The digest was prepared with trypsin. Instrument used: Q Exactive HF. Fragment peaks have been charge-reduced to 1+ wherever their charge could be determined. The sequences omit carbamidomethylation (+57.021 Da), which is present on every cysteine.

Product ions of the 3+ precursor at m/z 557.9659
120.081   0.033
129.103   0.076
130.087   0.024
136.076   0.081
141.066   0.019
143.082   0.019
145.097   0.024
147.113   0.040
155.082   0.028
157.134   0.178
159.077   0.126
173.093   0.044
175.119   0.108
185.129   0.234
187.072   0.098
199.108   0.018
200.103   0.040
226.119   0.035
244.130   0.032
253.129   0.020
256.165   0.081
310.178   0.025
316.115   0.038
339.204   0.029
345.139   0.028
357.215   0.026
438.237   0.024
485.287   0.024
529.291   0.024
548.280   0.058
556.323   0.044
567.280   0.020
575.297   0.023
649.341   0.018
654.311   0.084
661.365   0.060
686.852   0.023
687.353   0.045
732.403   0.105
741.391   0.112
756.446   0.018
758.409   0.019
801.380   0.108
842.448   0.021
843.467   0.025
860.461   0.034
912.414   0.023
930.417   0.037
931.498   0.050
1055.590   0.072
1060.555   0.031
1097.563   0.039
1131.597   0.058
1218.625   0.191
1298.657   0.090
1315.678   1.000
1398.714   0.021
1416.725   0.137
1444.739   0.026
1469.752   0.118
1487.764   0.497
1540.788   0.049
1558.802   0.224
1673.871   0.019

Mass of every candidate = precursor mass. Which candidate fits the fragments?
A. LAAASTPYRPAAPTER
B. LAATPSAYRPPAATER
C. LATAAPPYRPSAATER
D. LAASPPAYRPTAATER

Choose B, LAATPSAYRPPAATER. Matched b and y ions: 9 for A, 13 for B, 6 for C and 6 for D.

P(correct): 99%
Labelled peaks: 136.076 immonium Y, 141.066 internal SA-H2O, 143.082 internal AA, 145.097 internal AT-CO, 155.082 internal AT-H2O, 157.134 a2, 159.077 internal SA, 173.093 internal AT, 175.119 y1, 185.129 b2, 199.108 internal TP, 226.119 internal AAT-H2O, 244.130 internal AAT, 256.165 b3, 339.204 b4-H2O, 357.215 b4, 438.237 internal PPAAT, 567.280 internal PPAATE, 575.297 internal PSAYR, 649.341 y12-H2O++, 741.391 y7, 931.498 b9, 1060.555 y9, 1131.597 y10, 1218.625 y11, 1298.657 y12-NH3, 1315.678 y12, 1398.714 y13-H2O, 1416.725 y13, 1469.752 y14-H2O, 1487.764 y14, 1540.788 y15-H2O, 1558.802 y15